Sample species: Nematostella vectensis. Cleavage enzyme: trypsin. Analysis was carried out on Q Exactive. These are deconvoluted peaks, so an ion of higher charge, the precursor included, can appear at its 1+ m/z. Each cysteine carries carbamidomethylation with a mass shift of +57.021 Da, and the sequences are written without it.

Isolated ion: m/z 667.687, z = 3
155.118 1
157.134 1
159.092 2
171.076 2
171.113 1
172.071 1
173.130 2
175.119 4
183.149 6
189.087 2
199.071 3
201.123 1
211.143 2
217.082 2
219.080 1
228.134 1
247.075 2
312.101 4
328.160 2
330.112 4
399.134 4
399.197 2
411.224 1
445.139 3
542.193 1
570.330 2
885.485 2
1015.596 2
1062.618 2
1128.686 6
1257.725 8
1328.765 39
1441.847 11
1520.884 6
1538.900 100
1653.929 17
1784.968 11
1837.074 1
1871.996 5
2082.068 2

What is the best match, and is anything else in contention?
ESMDPIAELLSQLSGVRR 0.99

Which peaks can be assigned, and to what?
{"y1+": 175.119, "y9+": 1015.596, "y10+": 1128.686, "y11+": 1257.725, "y12+": 1328.765, "y13+": 1441.847, "y14+": 1538.900, "y15+": 1653.929, "y16+": 1784.968, "y17+": 1871.996, "b2+": 217.082, "y8-NH3+": 885.485, "y14-H2O+": 1520.884, "b2-H2O+": 199.071, "b3-H2O+": 330.112, "b4-H2O+": 445.139, "b5-H2O+": 542.193, "a2+": 189.087, "int LS-CO": 173.130, "int PI-CO": 183.149, "int LS": 201.123, "int PI": 211.143, "int SM": 219.080, "int MD": 247.075, "int PIAE": 411.224}

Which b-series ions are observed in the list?
b2.